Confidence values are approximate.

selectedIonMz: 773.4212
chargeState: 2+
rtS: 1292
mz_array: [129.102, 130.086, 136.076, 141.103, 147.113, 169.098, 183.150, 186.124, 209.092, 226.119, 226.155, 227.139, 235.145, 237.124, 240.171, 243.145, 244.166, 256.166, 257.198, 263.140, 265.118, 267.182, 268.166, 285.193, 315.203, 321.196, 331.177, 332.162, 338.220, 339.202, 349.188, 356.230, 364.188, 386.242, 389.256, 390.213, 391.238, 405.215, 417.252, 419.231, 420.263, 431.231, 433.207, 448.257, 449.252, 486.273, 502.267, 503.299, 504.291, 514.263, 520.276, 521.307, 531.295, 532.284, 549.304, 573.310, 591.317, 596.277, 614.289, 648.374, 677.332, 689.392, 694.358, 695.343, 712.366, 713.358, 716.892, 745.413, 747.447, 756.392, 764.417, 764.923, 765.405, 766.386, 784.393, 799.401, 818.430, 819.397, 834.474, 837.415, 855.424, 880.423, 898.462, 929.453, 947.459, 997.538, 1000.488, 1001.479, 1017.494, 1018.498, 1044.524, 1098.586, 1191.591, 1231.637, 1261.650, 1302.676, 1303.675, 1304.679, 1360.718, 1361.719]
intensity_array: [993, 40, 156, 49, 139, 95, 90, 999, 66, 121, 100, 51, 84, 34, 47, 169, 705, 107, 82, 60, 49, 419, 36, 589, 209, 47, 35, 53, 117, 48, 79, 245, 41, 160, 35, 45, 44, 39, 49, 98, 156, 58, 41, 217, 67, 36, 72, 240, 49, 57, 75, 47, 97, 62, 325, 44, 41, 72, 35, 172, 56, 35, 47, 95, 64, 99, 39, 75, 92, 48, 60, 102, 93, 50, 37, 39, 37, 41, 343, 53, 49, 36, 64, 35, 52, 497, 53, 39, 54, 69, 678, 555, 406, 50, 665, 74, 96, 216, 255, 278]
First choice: GKVYTYSVVYAAPK (almost certain)
Modifications: none
Mass error: +2.6 ppm
Protein match: Transcriptional regulator (MMP1213, Q6LXY1)
Protein positions: 52-65
Observed mass: 1544.828 Da
Ion assignments: 147.113 = y1, 244.166 = y2, 315.203 = y3, 386.242 = y4, 648.374 = y6, 747.447 = y7, 834.474 = y8, 1098.586 = y10, 1261.650 = y11, 1360.718 = y12, 186.124 = b2, 285.193 = b3, 448.257 = b4, 549.304 = b5, 712.366 = b6, 799.401 = b7, 898.462 = b8, 997.538 = b9, 1231.637 = b11, 1302.676 = b12, 129.102 = y1-H2O, 130.086 = y1-NH3, 226.155 = y2-H2O, 227.139 = y2-NH3, 169.098 = b2-NH3, 267.182 = b3-H2O, 268.166 = b3-NH3, 431.231 = b4-NH3, 531.295 = b5-H2O, 694.358 = b6-H2O, 695.343 = b6-NH3, 257.198 = a3, 420.263 = a4, 521.307 = a5, 764.417 = p-H2O^2, 235.145 = internal-VY-CO, 237.124 = internal-YT-CO, 263.140 = internal-VY, 265.118 = internal-YT, 364.188 = internal-VYT, 391.238 = internal-KVY, 405.215 = internal-VYAA, 136.076 = Imm-Y, 764.923 = p-H2O^2 13C, 1303.675 = b12 13C, 1361.719 = y12 13C

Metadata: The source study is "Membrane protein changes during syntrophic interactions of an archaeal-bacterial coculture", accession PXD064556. Species listed for the study: Nitratidesulfovibrio vulgaris str. Hildenborough and Methanococcus maripaludis S2. Sample details: treatment: monoculture; material: whole cells; medium: CCMA medium, anaerobic, 37 °C; time: stationary phase. Digestion: trypsin. Mass spectrometer Orbitrap Exploris 480, fragmentation HCD.